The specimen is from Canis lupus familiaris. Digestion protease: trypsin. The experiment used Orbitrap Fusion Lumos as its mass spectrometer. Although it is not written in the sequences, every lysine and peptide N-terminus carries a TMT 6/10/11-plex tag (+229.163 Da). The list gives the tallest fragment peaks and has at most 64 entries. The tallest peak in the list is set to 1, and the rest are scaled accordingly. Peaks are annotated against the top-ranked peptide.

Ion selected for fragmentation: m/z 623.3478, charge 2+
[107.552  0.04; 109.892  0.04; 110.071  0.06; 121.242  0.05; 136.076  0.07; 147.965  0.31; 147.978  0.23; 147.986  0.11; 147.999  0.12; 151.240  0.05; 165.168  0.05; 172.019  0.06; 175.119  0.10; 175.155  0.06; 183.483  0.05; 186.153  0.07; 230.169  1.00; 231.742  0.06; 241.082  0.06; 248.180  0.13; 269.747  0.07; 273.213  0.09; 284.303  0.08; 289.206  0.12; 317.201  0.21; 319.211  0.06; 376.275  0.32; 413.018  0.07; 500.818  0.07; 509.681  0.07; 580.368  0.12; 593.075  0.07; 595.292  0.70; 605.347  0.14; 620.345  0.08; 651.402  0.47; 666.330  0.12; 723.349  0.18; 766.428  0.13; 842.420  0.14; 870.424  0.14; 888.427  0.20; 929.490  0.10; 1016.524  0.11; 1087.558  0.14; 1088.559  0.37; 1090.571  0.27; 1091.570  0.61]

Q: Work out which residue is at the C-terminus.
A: Lysine, K.

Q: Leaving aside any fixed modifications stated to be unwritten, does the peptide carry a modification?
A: No, none to report.

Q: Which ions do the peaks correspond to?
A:
  376.275 y1
  580.368 y3
  651.402 y4
  766.428 y5
  929.490 y6
  317.201 b1
  595.292 b3
  666.330 b4
  723.349 b5
  870.424 b6
  289.206 a1
  842.420 a6
  136.076 Y immonium
  230.169 whole tag

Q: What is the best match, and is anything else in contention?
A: SYDAGFK, high

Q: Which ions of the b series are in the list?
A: b1, b3, b4, b5 and b6.

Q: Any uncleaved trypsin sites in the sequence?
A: No missed sites.

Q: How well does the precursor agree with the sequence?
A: The theoretical value, m/z 623.3476, yields a relative error of +0.3 ppm.